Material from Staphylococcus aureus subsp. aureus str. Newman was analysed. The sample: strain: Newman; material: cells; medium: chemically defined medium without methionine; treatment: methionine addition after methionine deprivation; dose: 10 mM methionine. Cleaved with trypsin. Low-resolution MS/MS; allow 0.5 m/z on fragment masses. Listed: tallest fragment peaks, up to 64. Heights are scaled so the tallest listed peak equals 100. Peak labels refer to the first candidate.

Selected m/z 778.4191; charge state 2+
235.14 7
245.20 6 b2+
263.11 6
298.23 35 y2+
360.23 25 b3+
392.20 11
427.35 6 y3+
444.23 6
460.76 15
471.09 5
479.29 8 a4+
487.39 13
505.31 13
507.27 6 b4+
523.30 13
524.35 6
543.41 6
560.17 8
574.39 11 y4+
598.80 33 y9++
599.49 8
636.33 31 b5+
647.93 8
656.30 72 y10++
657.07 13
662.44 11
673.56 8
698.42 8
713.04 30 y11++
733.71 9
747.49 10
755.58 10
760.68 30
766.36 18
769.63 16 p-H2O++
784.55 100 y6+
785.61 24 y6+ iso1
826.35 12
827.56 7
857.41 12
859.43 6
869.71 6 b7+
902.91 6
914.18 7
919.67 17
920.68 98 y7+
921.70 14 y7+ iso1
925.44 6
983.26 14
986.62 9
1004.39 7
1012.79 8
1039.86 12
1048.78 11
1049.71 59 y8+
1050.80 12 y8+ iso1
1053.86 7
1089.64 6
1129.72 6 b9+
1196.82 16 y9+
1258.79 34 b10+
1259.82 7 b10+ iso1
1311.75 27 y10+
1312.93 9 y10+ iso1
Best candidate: MLDFEK(+8)PLFEIR(+10) (confidence 0.99)
PTMs: a heavy SILAC label on K6 and a heavy SILAC label on R12
Calculated mass: 1554.8235 Da
Precursor error: +0.1 ppm
Bond coverage: 10 of 11
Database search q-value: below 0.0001
Protein: Acetyl-coenzyme A carboxylase carboxyl transferase subunit alpha (accA, A6QHN4)
Location: 1-12
Protein's organism: Staphylococcus aureus
Observed mass: 1554.824 Da
Stretches of unproven order: I11-R12